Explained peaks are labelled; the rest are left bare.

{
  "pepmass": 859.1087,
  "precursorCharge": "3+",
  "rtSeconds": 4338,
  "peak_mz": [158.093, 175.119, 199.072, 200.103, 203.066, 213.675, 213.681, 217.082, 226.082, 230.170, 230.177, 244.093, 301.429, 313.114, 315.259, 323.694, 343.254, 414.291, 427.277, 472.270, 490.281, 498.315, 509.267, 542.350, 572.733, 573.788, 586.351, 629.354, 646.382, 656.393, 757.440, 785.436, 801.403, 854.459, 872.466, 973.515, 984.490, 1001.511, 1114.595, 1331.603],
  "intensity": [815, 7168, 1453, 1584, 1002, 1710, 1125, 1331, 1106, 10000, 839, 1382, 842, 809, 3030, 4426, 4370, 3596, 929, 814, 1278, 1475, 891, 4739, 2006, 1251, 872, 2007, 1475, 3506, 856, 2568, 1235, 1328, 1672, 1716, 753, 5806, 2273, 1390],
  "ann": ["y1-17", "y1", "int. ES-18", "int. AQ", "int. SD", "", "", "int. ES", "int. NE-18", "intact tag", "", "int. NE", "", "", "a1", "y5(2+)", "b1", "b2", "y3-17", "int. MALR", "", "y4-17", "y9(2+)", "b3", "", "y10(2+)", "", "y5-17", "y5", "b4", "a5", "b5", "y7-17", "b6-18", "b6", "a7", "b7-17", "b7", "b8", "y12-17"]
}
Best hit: [TMT6plex]-IAQNESELISDEAQGDMALRR
Assignment confidence: secure, 99%
Matched intensity: 89% | Cleavages seen: 12 of 20 | Protein: Unconventional myosin-VI (Myo6, Q64331) | Position in protein: 1016-1036 | Organism: Mus musculus | Order not fixed by the main ion series: I9-D11, A13-D16, M17-R20

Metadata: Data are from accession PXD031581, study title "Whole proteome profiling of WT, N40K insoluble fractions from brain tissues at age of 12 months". Sample from Mus musculus. Sample conditions: run type: fraction series; material: hippocampus; time: 12 months of age; extract: RIPA-insoluble fraction (8 M urea, 2% SDS); tmt mix: wild type and N40K transgenic; fraction: 25. The protease used was trypsin. The mass spectrometer used was Q Exactive HF, with HCD as the fragmentation method.